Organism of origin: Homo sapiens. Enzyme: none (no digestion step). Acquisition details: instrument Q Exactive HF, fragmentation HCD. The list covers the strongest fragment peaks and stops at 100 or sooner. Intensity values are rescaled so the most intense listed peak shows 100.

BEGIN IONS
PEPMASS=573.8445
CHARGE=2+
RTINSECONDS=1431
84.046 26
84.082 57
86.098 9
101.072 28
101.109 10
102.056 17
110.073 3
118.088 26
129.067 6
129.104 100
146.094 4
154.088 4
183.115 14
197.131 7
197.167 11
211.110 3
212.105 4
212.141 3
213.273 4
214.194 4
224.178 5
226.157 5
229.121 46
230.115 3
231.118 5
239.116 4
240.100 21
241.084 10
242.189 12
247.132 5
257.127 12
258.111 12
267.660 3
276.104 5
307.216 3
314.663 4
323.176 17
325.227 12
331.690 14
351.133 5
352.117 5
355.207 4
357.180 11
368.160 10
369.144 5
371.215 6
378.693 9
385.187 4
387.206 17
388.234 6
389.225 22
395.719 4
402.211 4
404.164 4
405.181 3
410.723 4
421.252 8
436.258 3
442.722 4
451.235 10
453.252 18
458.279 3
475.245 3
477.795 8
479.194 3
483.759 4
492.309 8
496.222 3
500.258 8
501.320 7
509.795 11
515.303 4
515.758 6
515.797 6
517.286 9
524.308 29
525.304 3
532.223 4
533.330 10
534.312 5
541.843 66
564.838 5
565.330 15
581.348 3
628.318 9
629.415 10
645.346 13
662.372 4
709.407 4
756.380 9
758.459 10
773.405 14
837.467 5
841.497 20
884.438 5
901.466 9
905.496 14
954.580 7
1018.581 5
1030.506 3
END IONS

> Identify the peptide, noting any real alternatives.
  KIM[Oxidation]EKIRNV | 0.99

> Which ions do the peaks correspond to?
| m/z | ion |
|---|---|
| 84.046 | imm E-H2O |
| 84.082 | imm K-NH3 |
| 86.098 | imm L/I |
| 101.109 | a1 |
| 102.056 | imm E |
| 118.088 | y1 |
| 214.194 | a2 |
| 224.178 | b2-H2O |
| 242.189 | b2 |
| 325.227 | b3-CH4SO |
| 371.215 | b3-H2O |
| 388.234 | y3 |
| 389.225 | b3 |
| 421.252 | y7-CH4SO(2+) |
| 453.252 | y7(2+) |
| 458.279 | b7(2+) |
| 477.795 | y8-CH4SO(2+) |
| 500.258 | b4-H2O |
| 501.320 | y4 |
| 509.795 | y8(2+) |
| 515.303 | b8(2+) |
| 541.843 | p-CH4SO(2+) |
| 564.838 | p-H2O(2+) |
| 565.330 | p-NH3(2+) |
| 629.415 | y5 |
| 758.459 | y6 |
| 841.497 | y7-CH4SO |
| 905.496 | y7 |
| 954.580 | y8-CH4SO |
| 1018.581 | y8 |
Probably mixed in: KLM[Oxidation]QQQQEV/2 at m/z 574.30, with y2 247.132, b4 517.286, b5 645.346, b6 773.405, b7 901.466, b8 1030.506